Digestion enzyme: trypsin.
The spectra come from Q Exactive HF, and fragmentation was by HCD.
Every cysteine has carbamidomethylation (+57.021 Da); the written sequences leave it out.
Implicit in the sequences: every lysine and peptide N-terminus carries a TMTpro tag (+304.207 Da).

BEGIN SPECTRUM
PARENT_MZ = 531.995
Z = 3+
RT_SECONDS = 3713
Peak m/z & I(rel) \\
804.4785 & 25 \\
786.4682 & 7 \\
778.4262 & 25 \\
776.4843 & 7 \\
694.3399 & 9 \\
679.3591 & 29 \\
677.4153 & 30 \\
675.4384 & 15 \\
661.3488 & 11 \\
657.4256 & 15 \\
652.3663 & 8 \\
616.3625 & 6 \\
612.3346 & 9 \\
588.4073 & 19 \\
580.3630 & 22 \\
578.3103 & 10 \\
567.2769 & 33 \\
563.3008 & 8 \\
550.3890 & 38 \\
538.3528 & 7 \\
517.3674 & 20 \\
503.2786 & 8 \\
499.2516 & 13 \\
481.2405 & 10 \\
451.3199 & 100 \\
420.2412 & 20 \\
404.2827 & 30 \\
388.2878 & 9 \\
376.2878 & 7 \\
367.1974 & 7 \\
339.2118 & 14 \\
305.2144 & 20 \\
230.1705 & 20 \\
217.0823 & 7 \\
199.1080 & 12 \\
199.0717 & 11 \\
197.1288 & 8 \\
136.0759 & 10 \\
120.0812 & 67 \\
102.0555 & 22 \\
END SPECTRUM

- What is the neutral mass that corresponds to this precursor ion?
  1592.963 Da, obtained as 3 × (m/z − 1.00728).

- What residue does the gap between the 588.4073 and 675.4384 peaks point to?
  The step is 87.0311; serine (S) has residue mass 87.0320 and matches it.

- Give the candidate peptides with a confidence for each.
  VLASELPEK - almost certain, 99%

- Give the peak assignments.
  y1+ 451.3199
y2+ 580.3630
y3+ 677.4153
y3++ 339.2118
b1+ 404.2827
b2+ 517.3674
b3+ 588.4073
b4+ 675.4384
b5+ 804.4785
b4-H2O+ 657.4256
b5-H2O+ 786.4682
a1+ 376.2878
a5+ 776.4843
int. SE-H2O 199.0717
int. SE 217.0823
imm(E) 102.0555
whole tag 305.2144

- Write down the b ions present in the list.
  b1, b2, b3, b4 and b5.

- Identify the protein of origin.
  Uroporphyrinogen-III synthase, chloroplastic (UROS, O48721), residues 179 to 187; it is shared, with other genes numbering 2.

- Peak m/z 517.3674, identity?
  The peak at m/z 517.3674 comes from b2+, that is, the first 2 residues (VL), charge 1+.

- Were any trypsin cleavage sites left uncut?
  No, none.